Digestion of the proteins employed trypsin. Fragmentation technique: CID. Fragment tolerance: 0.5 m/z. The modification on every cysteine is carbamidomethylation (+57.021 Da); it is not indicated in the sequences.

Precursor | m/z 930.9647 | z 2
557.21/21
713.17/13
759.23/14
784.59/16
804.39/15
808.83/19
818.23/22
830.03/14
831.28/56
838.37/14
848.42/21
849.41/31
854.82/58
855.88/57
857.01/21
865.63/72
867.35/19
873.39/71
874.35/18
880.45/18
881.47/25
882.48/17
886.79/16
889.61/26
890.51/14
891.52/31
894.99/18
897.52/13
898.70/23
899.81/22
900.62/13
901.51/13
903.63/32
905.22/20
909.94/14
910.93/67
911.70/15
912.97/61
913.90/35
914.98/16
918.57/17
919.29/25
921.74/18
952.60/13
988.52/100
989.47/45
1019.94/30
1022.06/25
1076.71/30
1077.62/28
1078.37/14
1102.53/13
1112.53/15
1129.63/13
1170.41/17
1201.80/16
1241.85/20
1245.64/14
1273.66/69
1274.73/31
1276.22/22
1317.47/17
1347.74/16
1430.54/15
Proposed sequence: AELAEASSNPEAFLLDAL
Conf.: 0.85
Other possibilities: none close
Modifications: none | Chemical formula: C82H129N19O30 | Calculated monoisotopic mass: 1859.9153 Da | Error: -0.2 ppm | Bonds covered: 7 of 17 | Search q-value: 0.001 | Specificity: one end was not made by the enzyme | Order not shown by the fragments: A1-E5, A6-S8, E11-A12, L15-L18
Fragment ions:
891.52: y8+
988.52: y9+
1102.53: y10+
1347.74: y13+
759.23: b8+
873.39: b9+
1170.41: b12+
1317.47: b13+
1430.54: b14+
557.21: a6+
874.35: b9+ 13C
989.47: y9+ 13C